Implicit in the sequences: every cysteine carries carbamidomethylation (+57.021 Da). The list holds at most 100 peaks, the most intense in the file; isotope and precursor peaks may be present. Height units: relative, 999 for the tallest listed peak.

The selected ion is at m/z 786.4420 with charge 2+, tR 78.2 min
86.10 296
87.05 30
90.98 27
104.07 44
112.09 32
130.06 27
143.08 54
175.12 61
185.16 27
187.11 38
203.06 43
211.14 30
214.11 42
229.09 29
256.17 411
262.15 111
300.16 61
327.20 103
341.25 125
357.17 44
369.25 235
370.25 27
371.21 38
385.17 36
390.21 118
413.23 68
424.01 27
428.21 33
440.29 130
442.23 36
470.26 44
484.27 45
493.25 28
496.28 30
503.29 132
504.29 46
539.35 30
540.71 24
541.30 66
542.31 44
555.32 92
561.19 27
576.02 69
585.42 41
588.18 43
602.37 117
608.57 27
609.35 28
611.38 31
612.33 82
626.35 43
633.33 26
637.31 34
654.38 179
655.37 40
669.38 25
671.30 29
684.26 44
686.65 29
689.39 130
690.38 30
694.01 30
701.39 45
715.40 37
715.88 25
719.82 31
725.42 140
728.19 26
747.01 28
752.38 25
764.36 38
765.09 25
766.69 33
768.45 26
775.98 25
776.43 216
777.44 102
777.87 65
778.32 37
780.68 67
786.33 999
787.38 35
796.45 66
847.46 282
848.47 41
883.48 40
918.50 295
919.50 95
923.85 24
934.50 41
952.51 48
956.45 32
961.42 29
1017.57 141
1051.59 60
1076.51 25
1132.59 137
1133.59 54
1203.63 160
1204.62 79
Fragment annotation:
- b3, 256.17
- imm L/I, 86.10
- y9, 918.50
- y8, 847.46
- b4, 369.25
- y7, 776.43
- b7, 654.38
- y12, 1203.63
- y10, 1017.57
- b8, 725.42
- y11, 1132.59
- y4, 503.29
- b5, 440.29
- y6, 689.39
- a4, 341.25
- y3, 390.21
- y5, 602.37
- y2, 262.15
- y7 M+1, 777.44
- y9 M+1, 919.50
- b6, 555.32
- b9, 796.45
- y1, 175.12
- b12-H2O, 1051.59
- b2, 143.08
- y11 M+1, 1133.59
- b11-H2O, 952.51
- y4 M+1, 504.29
- ADVA internal, 357.17
- y8 M+1, 848.47
- b10, 883.48
- SV internal, 187.11
- y14++, 715.40
- imm R-NH3, 112.09
- b4 M+1, 370.25
Proposed peptides: {"AALIADVAASSVLQSR": "99%"}
PTMs: none | Elemental formula: C67H118N20O23 | Calculated mass: 1570.8679 Da | Matched intensity: 55% | Backbone bonds with an ion: 14 of 15 | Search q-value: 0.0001

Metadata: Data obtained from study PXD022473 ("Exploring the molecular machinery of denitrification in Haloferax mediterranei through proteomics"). The sample analysed here came from Haloferax mediterranei ATCC 33500. Experimental condition: strain: R-4 (ATCC 33500); material: membrane fraction (detergent micelles); genotype: wild type; treatment: anaerobic with 50 mM nitrate (denitrifying); time: 6 days anaerobic incubation; medium: 20% salt water with 0.5% yeast extract; extract: Triton X-100 solubilised membrane proteins; method: reversed-phase peptide LC, positive ESI QTOF, Auto MS/MS. Peptides were produced with trypsin as the protease. Fragmentation = CID.